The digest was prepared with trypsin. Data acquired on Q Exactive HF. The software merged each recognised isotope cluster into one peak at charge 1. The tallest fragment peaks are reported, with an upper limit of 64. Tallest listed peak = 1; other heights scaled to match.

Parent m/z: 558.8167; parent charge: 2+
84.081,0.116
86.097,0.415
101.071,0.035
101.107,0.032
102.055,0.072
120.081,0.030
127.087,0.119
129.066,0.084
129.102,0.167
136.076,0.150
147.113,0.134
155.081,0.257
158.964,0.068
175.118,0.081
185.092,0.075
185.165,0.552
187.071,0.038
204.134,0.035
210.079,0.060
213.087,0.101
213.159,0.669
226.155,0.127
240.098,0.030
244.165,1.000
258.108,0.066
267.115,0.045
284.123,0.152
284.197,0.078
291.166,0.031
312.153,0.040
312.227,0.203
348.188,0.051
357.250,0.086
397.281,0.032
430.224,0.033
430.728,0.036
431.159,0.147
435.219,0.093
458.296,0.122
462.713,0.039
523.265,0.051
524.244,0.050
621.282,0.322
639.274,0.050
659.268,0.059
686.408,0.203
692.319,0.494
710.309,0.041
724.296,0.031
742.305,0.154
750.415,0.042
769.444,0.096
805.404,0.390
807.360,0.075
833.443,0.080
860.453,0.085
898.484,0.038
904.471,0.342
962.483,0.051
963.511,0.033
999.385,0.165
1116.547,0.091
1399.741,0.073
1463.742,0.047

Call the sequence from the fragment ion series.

Converting the precursor at m/z 558.8167 (2+) to neutral mass gives 1115.619 Da.

y ladder from the C-terminus, baseline water + proton = 19.018:
y1 147.113: +128.095 = K
y2 204.134: +57.021 = G
y3 291.166: +87.032 = S
y4 348.188: +57.022 = G
y5 435.219: +87.031 = S
y? 621.282: +186.063 = a gap that may be W, or A + D, or E + G (this step gives no order)
y? 692.319: +71.037 = A
y? 805.404: +113.085 = L/I
y? 904.471: +99.067 = V
Whole peptide (MH+) minus the last y ion: 212.16 = a gap that may be L/I + V (this step gives no order)

In the b series, reading runs from the N-terminus and begins at a proton (1.007):
b2 213.159: +212.152 = a gap that may be L/I + V (this step gives no order)
b3 312.227: +99.068 = V
b? 769.444: +457.217 = an unresolved gap

So far the sequence reads <212.152>VLA<186.063>SGSGK, with masses in place of the unread parts. L stands for leucine or isoleucine, which have the same mass.

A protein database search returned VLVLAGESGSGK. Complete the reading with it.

Gap 212.152 -> VL (212.152)
Gap 186.063 -> GE (186.064)
Total: 1115.619 Da calculated, 1115.619 Da from the precursor.

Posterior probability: 0.99
Peaks accounted for:
* 84.081 = imm(K-NH3)
* 86.097 = imm(L/I)
* 101.071 = internal AG-CO
* 101.107 = imm(K)
* 102.055 = imm(E)
* 129.066 = internal AG
* 129.102 = y1-H2O
* 147.113 = y1
* 185.165 = a2
* 187.071 = internal GE
* 204.134 = y2
* 213.159 = b2
* 240.098 = internal AGE-H2O
* 258.108 = internal AGE
* 284.197 = internal VLA
* 291.166 = y3
* 312.227 = b3
* 348.188 = y4
* 397.281 = internal LVLA
* 435.219 = y5
* 621.282 = y7
* 692.319 = y8
* 769.444 = b8
* 805.404 = y9
* 904.471 = y10